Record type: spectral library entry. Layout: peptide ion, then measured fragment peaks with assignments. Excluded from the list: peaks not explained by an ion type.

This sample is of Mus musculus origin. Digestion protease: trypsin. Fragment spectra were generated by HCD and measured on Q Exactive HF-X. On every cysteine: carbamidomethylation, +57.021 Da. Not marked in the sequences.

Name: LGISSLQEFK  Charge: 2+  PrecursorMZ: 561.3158
101.0715(5) = imm Q
102.0554(4) = imm E
120.0811(17) = imm F
129.1026(13) = y1-H2O
130.0865(6) = y1-NH3
143.1181(16) = a2
147.1130(13) = y1
171.1131(25) = b2
173.1289(7) = internal IS-CO
201.1235(11) = internal IS
242.1498(3) = internal LQ
258.1086(4) = internal QE
258.1450(6) = internal GIS
276.1703(3) = y2-H2O
284.1969(7) = b3
294.1816(19) = y2
329.1813(3) = internal SLQ
353.2191(3) = b4-H2O
416.2144(3) = internal SSLQ
423.2253(9) = y3
533.2736(4) = y4-H2O
534.2584(5) = y4-NH3
551.2831(12) = y4
664.3686(13) = y5
751.3995(32) = y6
820.4205(5) = y7-H2O
838.4315(100) = y7
951.5164(14) = y8
1008.5372(43) = y9
P(correct): 0.99